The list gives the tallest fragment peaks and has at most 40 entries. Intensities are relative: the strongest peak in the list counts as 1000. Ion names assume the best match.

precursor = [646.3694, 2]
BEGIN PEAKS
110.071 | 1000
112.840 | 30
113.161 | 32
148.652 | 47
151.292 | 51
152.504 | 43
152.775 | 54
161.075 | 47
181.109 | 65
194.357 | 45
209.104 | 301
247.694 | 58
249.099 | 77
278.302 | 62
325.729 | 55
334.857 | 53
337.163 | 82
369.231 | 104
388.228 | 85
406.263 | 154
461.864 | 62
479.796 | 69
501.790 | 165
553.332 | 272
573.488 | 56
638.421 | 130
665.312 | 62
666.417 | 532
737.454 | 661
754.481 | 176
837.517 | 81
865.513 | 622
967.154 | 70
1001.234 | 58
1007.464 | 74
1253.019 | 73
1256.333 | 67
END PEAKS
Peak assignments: b1 406.263; b2 553.332; b3 666.417; b4 737.454; b5 865.513; b6^2+ 501.790; a3 638.421; a5 837.517; internal-HA-CO 181.109; internal-HA 209.104; internal-AQH 337.163; immonium H 110.071
Rank 1: (+304.21)-TFLAQHASL, 95%
Molecular formula: C53[13C]7H95N13[15N]2O16; Theoretical neutral mass: 1290.7257 Da; Explained intensity: 72%; Protein match: Transcription and mRNA export factor ENY2 (Eny2, Q9JIX0); Location: 93-101; Species: Mus musculus; Measured neutral mass: 1290.724 Da; Stretches of unproven order: A7-L9

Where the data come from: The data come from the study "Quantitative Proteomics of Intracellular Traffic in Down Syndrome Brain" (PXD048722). The biological material was derived from Mus musculus. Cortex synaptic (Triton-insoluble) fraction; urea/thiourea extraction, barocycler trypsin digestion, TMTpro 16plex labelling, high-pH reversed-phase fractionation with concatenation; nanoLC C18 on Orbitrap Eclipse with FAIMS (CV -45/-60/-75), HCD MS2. Protein digestion was performed with trypsin.